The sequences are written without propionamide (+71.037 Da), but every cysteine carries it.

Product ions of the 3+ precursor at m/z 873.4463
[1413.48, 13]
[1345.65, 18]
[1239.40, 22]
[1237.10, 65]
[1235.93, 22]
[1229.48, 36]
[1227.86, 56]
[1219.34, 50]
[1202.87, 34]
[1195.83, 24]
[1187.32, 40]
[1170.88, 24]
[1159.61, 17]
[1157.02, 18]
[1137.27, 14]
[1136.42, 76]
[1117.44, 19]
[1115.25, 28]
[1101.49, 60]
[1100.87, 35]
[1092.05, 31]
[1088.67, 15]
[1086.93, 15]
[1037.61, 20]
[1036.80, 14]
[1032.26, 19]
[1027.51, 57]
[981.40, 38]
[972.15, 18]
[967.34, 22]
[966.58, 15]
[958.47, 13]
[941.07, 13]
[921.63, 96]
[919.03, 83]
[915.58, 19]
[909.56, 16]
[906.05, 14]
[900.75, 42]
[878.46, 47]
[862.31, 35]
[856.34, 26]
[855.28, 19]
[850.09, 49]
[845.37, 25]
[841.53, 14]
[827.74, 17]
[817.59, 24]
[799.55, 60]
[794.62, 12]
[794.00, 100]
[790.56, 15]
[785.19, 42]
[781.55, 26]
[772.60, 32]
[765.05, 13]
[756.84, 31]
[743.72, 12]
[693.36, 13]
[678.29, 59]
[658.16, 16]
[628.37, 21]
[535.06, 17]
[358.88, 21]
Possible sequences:
1) KQNTANDGDIVVAFLLENEEATVK (99%)
Modified residues: none
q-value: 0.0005
Measured neutral mass: 2617.317 Da
Order not shown by the fragments: K1-N6, D7-I10, A13-L15, L16-E17
Fragment ions:
[1413.48, 13] "?"
[1345.65, 18] "?"
[1239.40, 22] "?"
[1237.10, 65] "b23^2+"
[1235.93, 22] "?"
[1229.48, 36] "?"
[1227.86, 56] "?"
[1219.34, 50] "?"
[1202.87, 34] "?"
[1195.83, 24] "?"
[1187.32, 40] "b22^2+"
[1170.88, 24] "?"
[1159.61, 17] "?"
[1157.02, 18] "?"
[1137.27, 14] "?"
[1136.42, 76] "b21^2+"
[1117.44, 19] "?"
[1115.25, 28] "?"
[1101.49, 60] "b20^2+"
[1100.87, 35] "?"
[1092.05, 31] "?"
[1088.67, 15] "?"
[1086.93, 15] "?"
[1037.61, 20] "?"
[1036.80, 14] "b19^2+"
[1032.26, 19] "?"
[1027.51, 57] "?"
[981.40, 38] "y18^2+"
[972.15, 18] "b18^2+"
[967.34, 22] "?"
[966.58, 15] "?"
[958.47, 13] "?"
[941.07, 13] "?"
[921.63, 96] "?"
[919.03, 83] "?"
[915.58, 19] "?"
[909.56, 16] "?"
[906.05, 14] "b17-H2O^2+"
[900.75, 42] "?"
[878.46, 47] "?"
[862.31, 35] "?"
[856.34, 26] "?"
[855.28, 19] "?"
[850.09, 49] "?"
[845.37, 25] "?"
[841.53, 14] "b16-H2O^2+"
[827.74, 17] "?"
[817.59, 24] "?"
[799.55, 60] "?"
[794.62, 12] "?"
[794.00, 100] "b15^2+"
[790.56, 15] "y7"
[785.19, 42] "?"
[781.55, 26] "y14^2+"
[772.60, 32] "?"
[765.05, 13] "?"
[756.84, 31] "?"
[743.72, 12] "?"
[693.36, 13] "?"
[678.29, 59] "?"
[658.16, 16] "?"
[628.37, 21] "b12^2+"
[535.06, 17] "?"
[358.88, 21] "?"

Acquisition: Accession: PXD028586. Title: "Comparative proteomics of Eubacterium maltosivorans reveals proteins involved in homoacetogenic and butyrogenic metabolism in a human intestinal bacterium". Species of origin: Eubacterium maltosivorans. Sample conditions: material: cells; time: late exponential phase. Digested with trypsin. Acquisition details: instrument LTQ Orbitrap, fragmentation CID. Fragment masses are of low resolution, good to about 0.5 m/z.